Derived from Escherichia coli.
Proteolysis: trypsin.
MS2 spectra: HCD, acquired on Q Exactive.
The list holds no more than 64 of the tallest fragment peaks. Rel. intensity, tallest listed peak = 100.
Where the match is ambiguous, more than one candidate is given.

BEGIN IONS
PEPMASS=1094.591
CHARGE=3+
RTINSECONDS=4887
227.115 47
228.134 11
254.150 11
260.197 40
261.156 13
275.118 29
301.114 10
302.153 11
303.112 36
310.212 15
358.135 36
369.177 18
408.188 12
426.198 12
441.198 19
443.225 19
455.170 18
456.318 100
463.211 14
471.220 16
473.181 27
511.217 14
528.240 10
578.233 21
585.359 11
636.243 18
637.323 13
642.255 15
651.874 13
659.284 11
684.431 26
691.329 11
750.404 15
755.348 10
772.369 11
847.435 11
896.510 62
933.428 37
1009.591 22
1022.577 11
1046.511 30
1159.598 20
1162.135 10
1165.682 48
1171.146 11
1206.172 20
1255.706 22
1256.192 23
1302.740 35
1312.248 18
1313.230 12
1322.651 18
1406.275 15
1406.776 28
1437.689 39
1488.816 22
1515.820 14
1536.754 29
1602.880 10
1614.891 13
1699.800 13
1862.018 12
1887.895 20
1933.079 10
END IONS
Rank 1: NADGLGMLVAQAAHAFLLWHGVLPDVEPVIK
Match confidence: 99%
Modified residues: none; Elemental formula: C152H237N39O40S; Monoisotopic mass: 3280.7431 Da; Matched intensity: 53%; Cleavages seen: 17 of 30; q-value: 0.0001; Taxon: Escherichia coli; Neutral mass: 3280.751 Da; Stretches of unproven order: N1-D3, A10-H14, A15-L18, G21-V22, P24-D25, P28-V29, I30-K31
Annotation:
* 260.197 = y2
* 456.318 = y4
* 585.359 = y5
* 684.431 = y6
* 896.510 = y8
* 1009.591 = y9
* 1165.682 = y11
* 1302.740 = y12
* 651.874 = y12++
* 1488.816 = y13
* 1933.079 = y17
* 1206.172 = y22++
* 1255.706 = y23++
* 1312.248 = y24++
* 1406.275 = y26++
* 301.114 = b3
* 358.135 = b4
* 471.220 = b5
* 528.240 = b6
* 659.284 = b7
* 772.369 = b8
* 1162.135 = y21-NH3++
* 511.217 = b6-NH3
* 642.255 = b7-NH3
* 443.225 = a5
* 228.134 = int. GLG
* 302.153 = int. LGM
* 310.212 = int. VLP
* 441.198 = int. PDVE
* 637.323 = int. PDVEPV
* 1406.776 = y26++ 13C